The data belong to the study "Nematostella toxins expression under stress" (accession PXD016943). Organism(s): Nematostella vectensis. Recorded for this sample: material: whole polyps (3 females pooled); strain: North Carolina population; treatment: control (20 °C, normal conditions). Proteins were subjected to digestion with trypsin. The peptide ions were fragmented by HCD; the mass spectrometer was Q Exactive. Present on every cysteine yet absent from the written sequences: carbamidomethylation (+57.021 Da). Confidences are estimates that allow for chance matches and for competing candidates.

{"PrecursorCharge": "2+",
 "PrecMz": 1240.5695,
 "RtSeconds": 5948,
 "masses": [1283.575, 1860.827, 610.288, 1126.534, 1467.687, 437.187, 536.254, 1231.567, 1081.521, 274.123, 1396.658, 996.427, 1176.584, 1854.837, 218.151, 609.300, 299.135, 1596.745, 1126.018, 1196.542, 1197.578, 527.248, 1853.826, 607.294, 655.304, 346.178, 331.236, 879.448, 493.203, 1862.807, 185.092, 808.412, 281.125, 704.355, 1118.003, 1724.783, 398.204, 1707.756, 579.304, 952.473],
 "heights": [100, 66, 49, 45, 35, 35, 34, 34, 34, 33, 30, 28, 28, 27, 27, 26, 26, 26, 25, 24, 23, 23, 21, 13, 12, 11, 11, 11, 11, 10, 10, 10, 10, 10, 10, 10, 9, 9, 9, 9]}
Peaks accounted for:
185.092 internal PS
218.151 y(2)+
281.125 internal PSN-H2O
299.135 internal PSN
331.236 y(3)+
398.204 internal PSNV
527.248 internal PSNVE
609.300 b(6)-H2O+
610.288 b(6)-NH3+
655.304 internal PSNVEQ
704.355 y(6)+
952.473 y(8)+
996.427 b(9)-NH3+
1081.521 y(9)+
1126.018 y(20)++
1196.542 y(10)+
1197.578 b(11)+
1231.567 p-H2O++
1283.575 y(11)+
1396.658 y(12)+
1467.687 y(13)+
1596.745 y(14)+
1707.756 y(15)-NH3+
1724.783 y(15)+
1853.826 y(16)+
1854.837 y(16)+ isotope
ID: QTPSNVEQEAISDETFDEEIAK (90%)
Molecular formula: C104H162N26O44
Monoisotopic mass: 2479.1238 Da
Matched intensity: 67%
From protein: Nuclear autoantigenic sperm protein (NEMVEDRAFT_v1g245662, A7SJG6)
Residues: 7-28